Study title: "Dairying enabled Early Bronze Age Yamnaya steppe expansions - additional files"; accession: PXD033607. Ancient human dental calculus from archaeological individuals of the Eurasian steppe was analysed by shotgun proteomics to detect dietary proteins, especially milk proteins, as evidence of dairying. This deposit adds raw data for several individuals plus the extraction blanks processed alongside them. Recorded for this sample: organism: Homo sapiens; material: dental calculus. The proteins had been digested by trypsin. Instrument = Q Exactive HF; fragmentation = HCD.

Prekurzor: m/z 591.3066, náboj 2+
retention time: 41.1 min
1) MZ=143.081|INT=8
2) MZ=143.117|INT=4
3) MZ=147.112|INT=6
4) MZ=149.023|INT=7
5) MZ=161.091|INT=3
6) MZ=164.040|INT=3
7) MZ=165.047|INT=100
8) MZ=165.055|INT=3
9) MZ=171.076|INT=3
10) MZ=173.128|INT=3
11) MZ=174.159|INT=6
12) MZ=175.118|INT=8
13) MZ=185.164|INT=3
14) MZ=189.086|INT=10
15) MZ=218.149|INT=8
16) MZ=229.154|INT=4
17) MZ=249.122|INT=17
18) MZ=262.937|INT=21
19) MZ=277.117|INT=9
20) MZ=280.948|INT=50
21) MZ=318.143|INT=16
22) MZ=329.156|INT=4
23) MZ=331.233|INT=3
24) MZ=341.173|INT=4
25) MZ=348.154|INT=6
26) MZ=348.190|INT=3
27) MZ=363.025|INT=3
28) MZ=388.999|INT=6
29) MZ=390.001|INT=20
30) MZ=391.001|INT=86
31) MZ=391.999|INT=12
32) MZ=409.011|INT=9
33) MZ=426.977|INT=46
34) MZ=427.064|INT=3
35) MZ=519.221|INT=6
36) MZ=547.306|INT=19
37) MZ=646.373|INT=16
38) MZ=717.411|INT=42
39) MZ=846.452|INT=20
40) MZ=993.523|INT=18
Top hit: STFQ[Deamidated]AVSQ[Deamidated]IAK
Match confidence: 99%
Other possibilities: none close
PTMs: deamidation on Q4 and deamidation on Q8
Molecular formula: C52H84N12O19
Theoretical neutral mass: 1180.5976 Da
Precursor mass error: +0.9 ppm
Precursor neutral mass: 1180.599 Da
Order not shown by the fragments: S1-T2, S7-Q8
Labelled peaks: 147.112 y1; 161.091 a2; 171.076 b2-H2O; 189.086 b2; 218.149 y2; 318.143 b3-H2O; 331.233 y3; 348.154 int FQ[Deamidated]A; 547.306 y5; 646.373 y6; 717.411 y7; 846.452 y8; 993.523 y9